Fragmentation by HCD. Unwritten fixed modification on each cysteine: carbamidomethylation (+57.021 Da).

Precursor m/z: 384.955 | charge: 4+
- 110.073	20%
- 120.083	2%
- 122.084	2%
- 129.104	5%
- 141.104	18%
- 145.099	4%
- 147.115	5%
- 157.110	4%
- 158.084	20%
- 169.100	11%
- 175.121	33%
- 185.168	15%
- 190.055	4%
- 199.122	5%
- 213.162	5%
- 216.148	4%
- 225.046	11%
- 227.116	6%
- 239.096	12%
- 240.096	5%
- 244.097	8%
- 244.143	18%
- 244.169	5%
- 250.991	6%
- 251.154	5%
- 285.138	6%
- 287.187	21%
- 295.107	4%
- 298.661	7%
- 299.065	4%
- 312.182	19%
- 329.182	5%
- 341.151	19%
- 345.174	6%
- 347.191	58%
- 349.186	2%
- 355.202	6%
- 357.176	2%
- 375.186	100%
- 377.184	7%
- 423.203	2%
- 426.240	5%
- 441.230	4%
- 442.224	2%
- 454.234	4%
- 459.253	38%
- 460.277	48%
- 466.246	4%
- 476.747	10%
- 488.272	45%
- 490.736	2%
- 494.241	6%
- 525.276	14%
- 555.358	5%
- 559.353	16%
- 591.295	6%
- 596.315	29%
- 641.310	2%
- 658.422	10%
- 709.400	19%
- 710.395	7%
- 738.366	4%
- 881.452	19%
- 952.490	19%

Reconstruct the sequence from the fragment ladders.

The uncharged mass of the precursor at m/z 384.955 (4+) is 1535.791 Da.

y series, reading in from the C-terminus, initial value water plus a proton (19.018):
y1 175.121: +156.103 = R
y2 312.182: +137.061 = H
y3 459.253: +147.071 = F
y4 596.315: +137.062 = H
y5 709.400: +113.085 = L/I
y7 881.452: +172.052 = perhaps D + G (order unknown)
y8 952.490: +71.038 = A
From the last y ion to the intact peptide (MH+): 584.31 = a gap of unknown composition

Take a proton (1.007) as the start and read the b series from the N-terminus:
b2 244.143: +243.136 = perhaps D + K, or R + S (order unknown)
b3 375.186: +131.043 = M
b4 488.272: +113.086 = L/I

Joining the ladders at b 488.272 and y 952.490: 97.04 = P

Together the steps give [gap 243.136]MLPA[gap 172.052]LHFHR, with each open stretch written as its mass. Mass does not tell L from I, so L stands for either.

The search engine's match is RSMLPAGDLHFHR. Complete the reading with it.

RS weighs 243.133, for the gap of 243.136.
GD weighs 172.048, for the gap of 172.052.
Its calculated mass is 1535.778 Da, and the precursor gives 1535.791.

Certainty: 99%
Fragment assignments: {"110.07": "immonium H", "120.08": "immonium F", "141.10": "internal-PA-CO", "157.11": "y1-H2O", "169.10": "internal-PA", "175.12": "y1", "216.15": "a2", "227.12": "b2-NH3", "244.10": "internal-AGD", "244.14": "b2", "251.15": "internal-LH", "285.14": "internal-HF", "298.66": "y4^2+", "312.18": "y2", "341.15": "internal-PAGD", "347.19": "a3", "355.20": "y5^2+", "357.18": "b3-H2O", "375.19": "b3", "423.20": "internal-GDLH", "441.23": "y7^2+", "442.22": "y3-NH3", "454.23": "internal-PAGDL", "459.25": "y3", "460.28": "a4", "476.75": "y8^2+", "488.27": "b4", "525.28": "y9^2+", "591.30": "internal-PAGDLH", "596.32": "y4", "709.40": "y5", "881.45": "y7", "952.49": "y8"}